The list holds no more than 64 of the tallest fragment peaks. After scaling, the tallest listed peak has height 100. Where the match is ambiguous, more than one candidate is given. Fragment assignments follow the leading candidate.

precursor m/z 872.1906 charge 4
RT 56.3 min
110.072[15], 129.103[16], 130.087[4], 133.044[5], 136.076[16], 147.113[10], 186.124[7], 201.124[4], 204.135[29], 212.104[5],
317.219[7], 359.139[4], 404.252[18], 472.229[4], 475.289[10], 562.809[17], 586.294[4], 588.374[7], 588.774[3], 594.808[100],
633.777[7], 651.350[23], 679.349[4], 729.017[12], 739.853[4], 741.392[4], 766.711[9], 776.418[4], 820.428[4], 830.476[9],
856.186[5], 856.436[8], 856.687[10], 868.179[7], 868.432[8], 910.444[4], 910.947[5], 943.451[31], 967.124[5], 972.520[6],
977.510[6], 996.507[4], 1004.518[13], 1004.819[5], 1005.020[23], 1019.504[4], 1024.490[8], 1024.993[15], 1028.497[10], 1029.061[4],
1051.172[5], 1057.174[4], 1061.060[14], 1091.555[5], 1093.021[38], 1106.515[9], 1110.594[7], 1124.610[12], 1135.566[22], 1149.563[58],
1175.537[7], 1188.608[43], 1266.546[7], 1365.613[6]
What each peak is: 147.113 [y1 +K]; 204.135 [y2 +G]; 317.219 [y3 +L]; 404.252 [y4 +S]; 475.289 [y5 +A]; 588.374 [y6 +L]; 830.476 [y8 +NQ]; 977.510 [y9 +M[Oxidation]]; 1091.555 [y10 +N]; 1188.608 [y11 +P]; 594.808 [y11^2]; 651.350 [y12^2 +L]; 1004.518 [y18^2]; 1061.060 [y19^2 +L]; 1110.594 [y20^2 +V]; 741.392 [b6]; 943.451 [b8 +SD]; 472.229 [b8^2]; 1106.515 [b9 +Y]; 1266.546 [b10 +C[Carbamidomethyl]]; 633.777 [b10^2]; 1365.613 [b11 +V]; 739.853 [b12^2 +L]; 910.444 [b15^2 +GQR]; 1024.490 [b17^2 +PM]; 1093.021 [b18^2 +H]; 729.017 [b18^3]; 1149.563 [b19^2 +L]; 766.711 [b19^3]; 1057.174 [b27^3]; 129.103 [y1-H2O]; 130.087 [y1-NH3]; 186.124 [y2-H2O]; 1124.610 [y11-CH4SO]; 562.809 [y11-CH4SO^2]; 586.294 [y11-NH3^2]; 972.520 [y18-CH4SO^2]; 1029.061 [y19-CH4SO^2]; 201.124 [a2]; 856.186 [parent-CH4SO^4]; 212.104 [int(PN)]; 359.139 [int(PNM[Oxidation])]; 110.072 [imm H]; 133.044 [imm C(cam)]; 136.076 [imm Y]; 856.436 [parent-CH4SO^4 iso1]; 856.687 [parent-CH4SO^4 iso2]; 910.947 [b15^2 iso1]; 1005.020 [y18^2 iso1]; 1024.993 [b17^2 iso1]
Peptide candidates:
#1 VERENLSDYC[Carbamidomethyl]VLGQRPMHLPNM[Oxidation]NQLASLGK (very high, 99%)
PTMs: carbamidomethylation on C10 and oxidation on M22; Formula: C147H241N45O47S3; Matched intensity: 88%; Protein match: DNA-binding protein SATB2 (SATB2, Q9UPW6); Protein's organism: Homo sapiens; Order not shown by the fragments: V1-L6, S7-D8, G13-R15, P16-M17, N23-Q24

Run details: In terms of species, the sample is from Homo sapiens. Conditions of this sample: strain: U2OS; material: cells; method: Q Exactive HF; fraction: F3. Digestion enzyme: trypsin. These are HCD spectra.